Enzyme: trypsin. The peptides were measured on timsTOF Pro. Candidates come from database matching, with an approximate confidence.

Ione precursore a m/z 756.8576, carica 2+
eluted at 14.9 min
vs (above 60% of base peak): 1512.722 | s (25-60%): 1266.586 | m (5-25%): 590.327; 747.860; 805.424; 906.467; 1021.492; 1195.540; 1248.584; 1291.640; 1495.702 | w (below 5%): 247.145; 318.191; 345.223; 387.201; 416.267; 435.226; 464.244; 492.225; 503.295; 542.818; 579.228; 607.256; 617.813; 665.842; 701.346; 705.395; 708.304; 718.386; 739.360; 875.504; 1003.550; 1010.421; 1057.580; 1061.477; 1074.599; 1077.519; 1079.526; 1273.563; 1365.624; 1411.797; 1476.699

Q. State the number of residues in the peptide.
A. Length: 14 residues.

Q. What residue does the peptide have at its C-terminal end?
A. R = arginine.

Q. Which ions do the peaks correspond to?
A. y3 (345.223); y4 (416.267); y5 (503.295); y6 (590.327); y7 (718.386); y8 (805.424); y9 (906.467); y10 (1021.492); y11 (1195.540); y12 (1266.586); b2 (247.145); b4 (492.225); b5 (607.256); b6 (708.304); b9 (1010.421); precursor-H2O 2+ (747.860); precursor (1512.722)

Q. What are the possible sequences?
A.
- FVAC(+71.04)DTSQSSAGLR: 0.90